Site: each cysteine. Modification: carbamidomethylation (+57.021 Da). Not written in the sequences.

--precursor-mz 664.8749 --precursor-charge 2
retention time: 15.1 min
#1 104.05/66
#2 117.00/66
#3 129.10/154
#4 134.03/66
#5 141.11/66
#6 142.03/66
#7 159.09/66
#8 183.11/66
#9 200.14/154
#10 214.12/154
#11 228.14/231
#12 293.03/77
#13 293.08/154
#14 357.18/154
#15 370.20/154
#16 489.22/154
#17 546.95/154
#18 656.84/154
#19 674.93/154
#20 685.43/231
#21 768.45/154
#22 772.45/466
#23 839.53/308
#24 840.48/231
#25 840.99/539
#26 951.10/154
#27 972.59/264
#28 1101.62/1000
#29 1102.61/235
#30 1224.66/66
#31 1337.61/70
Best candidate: NIESLSPAELKK - 90%
Chemical formula: C58H101N15O20 | Calculated mass: 1327.7347 Da | Error: +0.4 ppm | Share of listed intensity explained: 41% | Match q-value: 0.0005 | Neutral mass: 1327.735 Da | Order taken from the database: N1-I2, S4-L5, P7-K12
Fragment assignments: {"y10": 1101.62, "y7": 772.45, "y9": 972.59, "b2": 228.14, "y6": 685.43, "a2": 200.14, "b3": 357.18}

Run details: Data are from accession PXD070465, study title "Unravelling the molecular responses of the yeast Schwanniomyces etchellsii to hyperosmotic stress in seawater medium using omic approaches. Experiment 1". Experimental condition: organism: Schwanniomyces etchellsii; strain: CECT 11406; material: yeast cells. The sample was digested using trypsin. These spectra were measured on TripleTOF 6600+.